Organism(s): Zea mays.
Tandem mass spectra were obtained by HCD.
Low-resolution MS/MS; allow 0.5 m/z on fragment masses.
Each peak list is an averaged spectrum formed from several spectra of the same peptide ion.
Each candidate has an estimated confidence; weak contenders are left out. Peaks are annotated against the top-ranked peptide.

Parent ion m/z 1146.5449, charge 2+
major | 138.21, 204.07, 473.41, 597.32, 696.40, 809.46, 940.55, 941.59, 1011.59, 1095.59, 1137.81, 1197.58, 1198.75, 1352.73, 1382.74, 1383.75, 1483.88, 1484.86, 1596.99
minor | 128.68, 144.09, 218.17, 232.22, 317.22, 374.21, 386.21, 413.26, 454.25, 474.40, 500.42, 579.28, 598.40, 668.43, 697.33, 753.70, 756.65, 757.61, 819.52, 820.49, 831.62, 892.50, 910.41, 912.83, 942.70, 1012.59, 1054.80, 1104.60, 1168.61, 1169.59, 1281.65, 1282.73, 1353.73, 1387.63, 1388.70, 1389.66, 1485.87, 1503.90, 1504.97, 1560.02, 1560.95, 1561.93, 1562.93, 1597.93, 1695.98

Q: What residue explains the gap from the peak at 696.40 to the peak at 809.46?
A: The interval measures 113.06 and matches leucine or isoleucine (L/I), residue mass 113.08.

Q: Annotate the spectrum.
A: 232.22 -> y2+, 317.22 -> a3+, 374.21 -> y4+, 454.25 -> a4+, 473.41 -> y5+, 474.40 -> y5+ iso1, 579.28 -> b5-H2O+, 597.32 -> b5+, 598.40 -> b5+ iso1, 696.40 -> b6+, 697.33 -> b6+ iso1, 809.46 -> b7+, 892.50 -> b8-H2O+, 910.41 -> b8+ or b17++, 940.55 -> y10+, 941.59 -> y10+ iso1, 1011.59 -> y11+, 1012.59 -> y11+ iso1, 1054.80 -> y20++, 1095.59 -> b10+, 1137.81 -> precursor-H2O++, 1197.58 -> y12+, 1198.75 -> y12+ iso1, 1281.65 -> b11+, 1352.73 -> b12+, 1353.73 -> b12+ iso1, 1382.74 -> y14+, 1383.75 -> y14+ iso1, 1483.88 -> y15+, 1596.99 -> y16+, 1597.93 -> y16+ iso1, 1695.98 -> y17+

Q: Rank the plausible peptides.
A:
1) PSC[Carbamidomethyl]HDVITGQWAPSPADVAAGR	99%

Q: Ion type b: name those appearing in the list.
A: b5, b6, b7, b10, b11 and b12.

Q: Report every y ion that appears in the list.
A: y2, y4, y5, y10, y11, y12, y14, y15, y16, y17 and y20.